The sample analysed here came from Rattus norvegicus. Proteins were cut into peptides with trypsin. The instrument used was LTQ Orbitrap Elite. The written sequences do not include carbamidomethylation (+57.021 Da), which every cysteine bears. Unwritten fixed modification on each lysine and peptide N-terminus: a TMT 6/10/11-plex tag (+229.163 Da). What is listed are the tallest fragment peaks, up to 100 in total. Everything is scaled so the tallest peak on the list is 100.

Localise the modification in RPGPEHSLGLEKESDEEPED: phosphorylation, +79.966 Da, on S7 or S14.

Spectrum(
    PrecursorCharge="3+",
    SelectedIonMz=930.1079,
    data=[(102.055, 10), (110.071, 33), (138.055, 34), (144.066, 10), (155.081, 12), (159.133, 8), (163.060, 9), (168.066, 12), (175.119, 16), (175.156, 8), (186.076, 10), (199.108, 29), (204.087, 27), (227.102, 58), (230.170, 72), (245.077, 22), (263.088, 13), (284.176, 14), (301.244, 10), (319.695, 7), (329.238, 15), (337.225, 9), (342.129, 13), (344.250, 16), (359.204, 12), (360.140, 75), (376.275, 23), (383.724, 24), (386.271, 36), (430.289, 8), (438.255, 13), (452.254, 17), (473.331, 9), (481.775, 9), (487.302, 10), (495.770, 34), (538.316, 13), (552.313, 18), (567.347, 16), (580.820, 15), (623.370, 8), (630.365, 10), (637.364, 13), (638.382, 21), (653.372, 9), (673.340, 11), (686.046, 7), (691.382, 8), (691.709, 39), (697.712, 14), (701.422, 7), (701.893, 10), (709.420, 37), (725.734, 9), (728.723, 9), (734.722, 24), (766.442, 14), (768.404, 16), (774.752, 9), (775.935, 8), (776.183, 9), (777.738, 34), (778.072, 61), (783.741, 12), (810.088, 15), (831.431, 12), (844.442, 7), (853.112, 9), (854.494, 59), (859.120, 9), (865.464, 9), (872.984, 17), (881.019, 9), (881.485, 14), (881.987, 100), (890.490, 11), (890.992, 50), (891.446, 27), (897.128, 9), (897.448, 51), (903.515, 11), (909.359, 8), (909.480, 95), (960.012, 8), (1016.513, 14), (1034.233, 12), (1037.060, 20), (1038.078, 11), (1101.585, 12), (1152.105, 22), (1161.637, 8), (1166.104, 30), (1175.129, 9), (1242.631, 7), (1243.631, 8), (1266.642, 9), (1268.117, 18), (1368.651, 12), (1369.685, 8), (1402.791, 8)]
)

It is S14, and not S7, that fits b7++ at 495.770, b8++ at 552.313 and b9++ at 580.820. The site is S14, and the peptide is written RPGPEHSLGLEKES[Phospho]DEEPED.

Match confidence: very strong
Ions assigned: {"360.140": "y3+", "230.170": "tag ion", "897.448": "precursor-H3PO4+++", "386.271": "b1+", "495.770": "b7++", "110.071": "Imm-H", "1166.104": "b17-H3PO4++", "383.724": "b5++", "245.077": "y2-H2O+", "1037.060": "b15-H3PO4++", "552.313": "b8++", "452.254": "b6++", "580.820": "b9++", "766.442": "b5+", "342.129": "y3-H2O+", "637.364": "b10++", "263.088": "y2+", "1101.585": "b16-H3PO4++", "701.893": "b11++", "102.055": "Imm-E"}